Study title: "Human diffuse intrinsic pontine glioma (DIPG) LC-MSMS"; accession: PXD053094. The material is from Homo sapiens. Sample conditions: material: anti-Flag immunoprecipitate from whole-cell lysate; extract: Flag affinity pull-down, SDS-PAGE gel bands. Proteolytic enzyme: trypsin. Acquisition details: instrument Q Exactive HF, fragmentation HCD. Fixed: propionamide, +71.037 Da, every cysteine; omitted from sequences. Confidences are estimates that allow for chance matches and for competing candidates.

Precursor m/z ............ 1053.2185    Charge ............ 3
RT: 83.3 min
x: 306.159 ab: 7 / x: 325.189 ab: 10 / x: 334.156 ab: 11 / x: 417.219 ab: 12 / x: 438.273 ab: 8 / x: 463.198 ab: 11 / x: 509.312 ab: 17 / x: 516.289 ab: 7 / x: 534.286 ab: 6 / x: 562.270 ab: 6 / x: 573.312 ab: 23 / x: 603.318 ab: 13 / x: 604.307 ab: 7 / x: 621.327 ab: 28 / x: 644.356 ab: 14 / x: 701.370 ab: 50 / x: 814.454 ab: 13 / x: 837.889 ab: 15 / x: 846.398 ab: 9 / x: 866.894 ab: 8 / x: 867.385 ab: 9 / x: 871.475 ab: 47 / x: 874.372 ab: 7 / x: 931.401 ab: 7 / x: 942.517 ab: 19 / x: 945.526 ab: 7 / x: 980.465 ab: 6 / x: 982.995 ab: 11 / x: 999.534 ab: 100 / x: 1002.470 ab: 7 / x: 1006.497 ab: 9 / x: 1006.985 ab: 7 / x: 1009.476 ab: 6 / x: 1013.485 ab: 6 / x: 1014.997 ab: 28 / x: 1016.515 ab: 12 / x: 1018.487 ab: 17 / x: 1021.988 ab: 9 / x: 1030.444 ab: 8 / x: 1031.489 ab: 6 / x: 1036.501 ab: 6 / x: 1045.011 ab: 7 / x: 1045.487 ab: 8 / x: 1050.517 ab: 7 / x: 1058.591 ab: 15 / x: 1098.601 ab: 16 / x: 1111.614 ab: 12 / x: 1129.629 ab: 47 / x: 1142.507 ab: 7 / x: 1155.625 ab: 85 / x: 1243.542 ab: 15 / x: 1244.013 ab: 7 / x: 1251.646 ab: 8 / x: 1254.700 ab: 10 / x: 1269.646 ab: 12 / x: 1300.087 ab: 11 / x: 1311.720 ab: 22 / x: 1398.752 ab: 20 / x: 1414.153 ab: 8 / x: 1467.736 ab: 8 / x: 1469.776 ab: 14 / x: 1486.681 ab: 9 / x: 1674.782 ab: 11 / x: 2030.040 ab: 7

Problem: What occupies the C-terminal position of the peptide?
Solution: Arginine [R].

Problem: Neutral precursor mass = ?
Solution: 3156.634 Da, from (m/z − 1.00728) × 3.

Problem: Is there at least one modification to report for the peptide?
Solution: Yes. On the peptide: oxidation on M17.

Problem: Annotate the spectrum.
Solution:
  417.219 y3 +NQR
  516.289 y4 +V
  573.312 y5 +G
  644.356 y6 +A
  701.370 y7 +G
  814.454 y8 +L
  871.475 y9 +G
  942.517 y10 +A
  999.534 y11 +G
  1098.601 y12 +V
  1155.625 y13 +G
  1254.700 y14 +V
  1311.720 y15 +G
  1398.752 y16 +S
  1469.776 y17 +A
  1014.997 y23(2+)
  1050.517 y24(2+) +A
  621.327 b5
  1058.591 b10
  1129.629 b11 +A
  982.995 y23-64(2+)
  1006.497 y23-17(2+)
  603.318 b5-18
  1111.614 b11-18
  1021.988 b22-17(2+)
  325.189 int LPGG
  438.273 int PGGLL
  509.312 int PGGLLA

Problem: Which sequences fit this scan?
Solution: DKYTLPGGLLAPGGNSM(+15.99)ASGVGVGAGLGAGVNQR (0.90)

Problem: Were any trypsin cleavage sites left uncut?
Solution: Missed after K2; count 1.

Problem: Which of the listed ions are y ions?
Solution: y3, y4, y5, y6, y7, y8, y9, y10, y11, y12, y13, y14, y15, y16, y17, y23 and y24.

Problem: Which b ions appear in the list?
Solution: b5, b10 and b11.